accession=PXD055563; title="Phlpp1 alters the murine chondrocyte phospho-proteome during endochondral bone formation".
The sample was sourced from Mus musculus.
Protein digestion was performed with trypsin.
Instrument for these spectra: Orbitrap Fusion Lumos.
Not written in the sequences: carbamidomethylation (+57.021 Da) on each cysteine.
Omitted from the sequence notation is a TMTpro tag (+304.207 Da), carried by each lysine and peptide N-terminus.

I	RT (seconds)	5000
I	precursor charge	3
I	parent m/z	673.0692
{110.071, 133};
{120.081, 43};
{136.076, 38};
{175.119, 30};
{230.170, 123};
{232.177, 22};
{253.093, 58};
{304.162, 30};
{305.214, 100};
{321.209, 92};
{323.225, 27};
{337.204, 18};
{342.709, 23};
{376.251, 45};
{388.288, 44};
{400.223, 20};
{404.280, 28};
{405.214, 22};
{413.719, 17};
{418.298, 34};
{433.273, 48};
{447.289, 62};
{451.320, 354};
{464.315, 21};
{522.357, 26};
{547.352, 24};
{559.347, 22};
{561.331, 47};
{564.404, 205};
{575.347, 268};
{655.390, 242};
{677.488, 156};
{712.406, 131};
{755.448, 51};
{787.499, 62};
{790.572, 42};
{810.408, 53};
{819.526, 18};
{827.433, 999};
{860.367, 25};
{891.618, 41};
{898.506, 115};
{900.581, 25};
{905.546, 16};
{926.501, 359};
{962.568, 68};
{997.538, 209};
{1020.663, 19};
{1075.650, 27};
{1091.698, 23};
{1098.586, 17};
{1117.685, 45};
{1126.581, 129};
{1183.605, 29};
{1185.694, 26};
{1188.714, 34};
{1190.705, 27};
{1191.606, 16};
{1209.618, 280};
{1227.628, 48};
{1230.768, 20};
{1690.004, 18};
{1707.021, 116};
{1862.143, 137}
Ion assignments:
mz,ion
451.320,y_1 +K
564.404,y_2 +L
677.488,y_3 +L
790.572,y_4 +I
891.618,y_5 +T
1020.663,y_6 +E
1091.698,y_7 +A
376.251,b_1 +A
447.289,b_2 +A
575.347,b_3 +Q
712.406,b_4 +H
827.433,b_5 +D
926.501,b_6 +V
997.538,b_7 +A
1126.581,b_8 +E
1227.628,b_9 +T
810.408,b_5-NH3
405.214,b_5-H2O++
1209.618,b_9-H2O
547.352,a_3
898.506,a_6
1098.586,a_8
253.093,int. HD
110.071,immonium H
305.214,tag ion
Interpretation: AAQHDVAETILLK
Certainty: almost certain
Lower-ranked matches: none close
Mods: only the fixed ones; Monoisotopic mass: 2016.1865 Da; Bond coverage: 12 of 12; Protein's organism: Mus musculus; Residues the ladder does not order: none